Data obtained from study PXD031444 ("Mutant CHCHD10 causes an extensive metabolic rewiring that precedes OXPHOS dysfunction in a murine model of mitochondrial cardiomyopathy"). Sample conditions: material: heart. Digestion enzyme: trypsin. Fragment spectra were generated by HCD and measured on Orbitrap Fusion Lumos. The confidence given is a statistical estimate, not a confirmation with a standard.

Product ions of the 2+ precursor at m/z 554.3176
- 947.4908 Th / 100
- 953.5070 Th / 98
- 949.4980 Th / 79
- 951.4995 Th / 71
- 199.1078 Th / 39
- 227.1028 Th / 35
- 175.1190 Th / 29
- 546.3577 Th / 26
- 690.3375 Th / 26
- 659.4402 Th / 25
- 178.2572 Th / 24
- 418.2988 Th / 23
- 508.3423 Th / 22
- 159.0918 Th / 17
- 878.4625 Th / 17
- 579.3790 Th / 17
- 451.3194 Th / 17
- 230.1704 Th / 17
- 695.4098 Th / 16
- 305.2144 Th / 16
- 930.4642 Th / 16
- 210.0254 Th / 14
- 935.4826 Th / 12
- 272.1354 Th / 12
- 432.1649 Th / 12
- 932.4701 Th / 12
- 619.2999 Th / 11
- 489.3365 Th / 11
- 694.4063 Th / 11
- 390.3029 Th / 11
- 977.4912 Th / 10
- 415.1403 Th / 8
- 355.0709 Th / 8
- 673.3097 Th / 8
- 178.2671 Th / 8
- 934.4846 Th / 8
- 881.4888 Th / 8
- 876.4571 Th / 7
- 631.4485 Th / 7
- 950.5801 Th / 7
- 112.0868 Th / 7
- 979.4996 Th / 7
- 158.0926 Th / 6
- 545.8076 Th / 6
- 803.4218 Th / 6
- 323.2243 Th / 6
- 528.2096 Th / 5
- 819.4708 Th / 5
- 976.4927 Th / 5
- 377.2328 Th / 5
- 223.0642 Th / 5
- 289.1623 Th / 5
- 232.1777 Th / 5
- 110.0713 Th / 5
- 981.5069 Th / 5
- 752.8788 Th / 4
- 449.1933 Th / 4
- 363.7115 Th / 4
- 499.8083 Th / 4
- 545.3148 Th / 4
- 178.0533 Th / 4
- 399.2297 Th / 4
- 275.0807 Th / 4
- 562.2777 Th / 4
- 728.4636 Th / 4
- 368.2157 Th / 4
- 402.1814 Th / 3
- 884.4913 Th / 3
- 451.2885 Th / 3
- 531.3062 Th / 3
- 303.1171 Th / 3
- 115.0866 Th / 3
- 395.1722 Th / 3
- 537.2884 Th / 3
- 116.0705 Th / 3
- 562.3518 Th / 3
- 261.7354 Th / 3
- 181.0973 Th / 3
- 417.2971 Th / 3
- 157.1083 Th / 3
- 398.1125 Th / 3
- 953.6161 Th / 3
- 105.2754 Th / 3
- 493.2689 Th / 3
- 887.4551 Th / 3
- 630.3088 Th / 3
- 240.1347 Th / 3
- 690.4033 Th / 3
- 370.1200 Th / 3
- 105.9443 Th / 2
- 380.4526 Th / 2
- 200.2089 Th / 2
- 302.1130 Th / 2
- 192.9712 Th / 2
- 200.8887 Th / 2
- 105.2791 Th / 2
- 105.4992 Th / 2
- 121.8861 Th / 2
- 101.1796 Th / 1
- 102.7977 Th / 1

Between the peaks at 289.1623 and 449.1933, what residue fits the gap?
The match is cysteine (C) with carbamidomethylation: gap 160.0310, residue mass 160.0306.

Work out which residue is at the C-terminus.
Arginine (R).

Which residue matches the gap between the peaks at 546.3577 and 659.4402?
The residue mass of leucine or isoleucine (L/I) is 113.0841, which matches the gap of 113.0825.

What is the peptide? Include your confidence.
1. (tmtpro)-IAGLC(cam)NR | 0.99

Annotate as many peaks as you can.
immonium R-NH3 112.0868 | y1-H2O 157.1083 | y1-NH3 158.0926 | y1 175.1190 | y2-NH3 272.1354 | y2 289.1623 | cleaved tag 305.2144 | a1 390.3029 | int(AGLC(cam)) 402.1814 | b1 418.2988 | y3-NH3 432.1649 | y3 449.1933 | b2 489.3365 | prec-H2O²⁺ 545.3148 | prec-NH3²⁺ 545.8076 | b3 546.3577 | y4 562.2777 | y5 619.2999 | a4 631.4485 | b4 659.4402 | y6-NH3 673.3097 | y6 690.3375 | b5 819.4708